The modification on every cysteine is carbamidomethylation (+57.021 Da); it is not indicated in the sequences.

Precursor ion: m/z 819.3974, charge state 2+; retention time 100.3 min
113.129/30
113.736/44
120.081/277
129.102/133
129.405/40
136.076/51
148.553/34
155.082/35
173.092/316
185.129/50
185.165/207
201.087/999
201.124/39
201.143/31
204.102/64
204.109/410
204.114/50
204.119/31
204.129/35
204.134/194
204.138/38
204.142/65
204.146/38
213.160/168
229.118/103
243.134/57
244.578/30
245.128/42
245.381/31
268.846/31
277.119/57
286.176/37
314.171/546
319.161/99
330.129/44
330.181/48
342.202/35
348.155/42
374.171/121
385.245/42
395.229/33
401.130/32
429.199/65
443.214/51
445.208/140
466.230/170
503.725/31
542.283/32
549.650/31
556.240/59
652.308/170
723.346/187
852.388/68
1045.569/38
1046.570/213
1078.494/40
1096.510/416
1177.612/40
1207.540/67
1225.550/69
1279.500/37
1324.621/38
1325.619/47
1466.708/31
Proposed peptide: AEIVEPFEAWFDGK
Est. probability: 99%
PTMs: none; Elemental formula: C78H108N16O23; Theoretical neutral mass: 1636.7773 Da; Error: +1.8 ppm; Share of listed intensity explained: 72%; Backbone bonds with an ion: 10 of 13; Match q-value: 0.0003; Observed mass: 1636.780 Da; Termini: one end was not made by the enzyme
Fragment matches:
mz,ion
120.081,imm. F
129.102,y1-H2O
173.092,a2
185.165,int(IV-CO)
201.087,b2
201.124,int(VE-CO)
204.134,y2
213.160,int(IV)
229.118,int(VE)
243.134,int(EI)
245.128,int(PF)
277.119,int(FE)
286.176,a3
314.171,b3
319.161,y3
342.202,int(EIV)
348.155,int(FEA)
374.171,int(EPF)
395.229,b4-H2O
445.208,int(PFEA)
466.230,y4
542.283,b5
652.308,y5
723.346,y6
852.388,y7
1078.494,y9-H2O
1096.510,y9
1207.540,y10-H2O
1225.550,y10
1324.621,y11
1325.619,y11 isotope

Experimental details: Enzyme used for proteolysis: trypsin. The data come from Q Exactive.